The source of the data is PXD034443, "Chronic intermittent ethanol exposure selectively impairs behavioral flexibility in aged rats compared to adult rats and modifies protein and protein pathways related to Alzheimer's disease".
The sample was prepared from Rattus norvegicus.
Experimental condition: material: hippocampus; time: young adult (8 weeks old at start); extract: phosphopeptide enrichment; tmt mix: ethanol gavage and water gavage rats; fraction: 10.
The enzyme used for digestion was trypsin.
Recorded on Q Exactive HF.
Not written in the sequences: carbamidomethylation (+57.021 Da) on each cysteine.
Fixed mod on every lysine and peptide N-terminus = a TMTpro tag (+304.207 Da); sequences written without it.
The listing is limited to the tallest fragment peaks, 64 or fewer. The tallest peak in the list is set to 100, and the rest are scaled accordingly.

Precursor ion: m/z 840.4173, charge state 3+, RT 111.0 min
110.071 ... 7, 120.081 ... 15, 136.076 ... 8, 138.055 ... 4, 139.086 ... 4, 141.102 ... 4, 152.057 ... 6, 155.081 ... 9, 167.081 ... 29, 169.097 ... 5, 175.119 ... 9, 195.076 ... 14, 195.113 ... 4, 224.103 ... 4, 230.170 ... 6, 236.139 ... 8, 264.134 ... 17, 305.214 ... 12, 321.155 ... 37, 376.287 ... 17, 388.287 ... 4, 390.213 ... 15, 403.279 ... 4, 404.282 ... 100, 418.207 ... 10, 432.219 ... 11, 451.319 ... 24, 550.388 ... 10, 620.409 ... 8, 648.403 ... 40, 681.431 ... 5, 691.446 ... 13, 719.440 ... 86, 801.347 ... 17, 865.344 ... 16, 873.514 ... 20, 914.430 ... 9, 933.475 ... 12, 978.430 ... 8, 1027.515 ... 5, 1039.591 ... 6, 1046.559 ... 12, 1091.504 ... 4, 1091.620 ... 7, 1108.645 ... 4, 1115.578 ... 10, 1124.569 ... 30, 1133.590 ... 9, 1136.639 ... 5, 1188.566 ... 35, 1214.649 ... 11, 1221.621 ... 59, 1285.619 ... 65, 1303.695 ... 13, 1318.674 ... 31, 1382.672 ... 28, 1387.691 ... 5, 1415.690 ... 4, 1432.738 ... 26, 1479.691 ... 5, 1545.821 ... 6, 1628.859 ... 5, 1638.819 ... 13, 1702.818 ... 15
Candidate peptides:
  VPFAPGPS(+79.97)PPPLLGNM(+15.99)DQER	99%
Modifications: phosphorylation on S8 and oxidation on M16
Formula: C103[13C]7H173N26[15N]2O35PS
Precursor mass error: +1.9 ppm
Explained intensity: 66%
Backbone bonds with an ion: 12 of 19
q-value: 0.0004
Protein match: GRB10 interacting GYF protein 1 (Gigyf1, A0ABK0LD97)
Organism: Rattus norvegicus
Neutral mass: 2518.230 Da
Assigned peaks: 175.12 (y1), 432.22 (y3), 865.34 (y7), 978.43 (y8), 1091.50 (y9), 1188.57 (y10), 1285.62 (y11), 1382.67 (y12), 404.28 (b1), 648.40 (b3), 719.44 (b4), 873.51 (b6), 801.35 (y7-64), 914.43 (y8-64), 1027.52 (y9-64), 1124.57 (y10-64), 1221.62 (y11-64), 1318.67 (y12-64), 1702.82 (y16-98), 1039.59 (b8-98), 1136.64 (b9-98), 376.29 (a1), 620.41 (a3), 691.45 (a4), 141.10 (AP-28 internal), 155.08 (PG internal), 169.10 (AP internal), 195.11 (PP internal), 120.08 (immonium F), 305.21 (whole tag)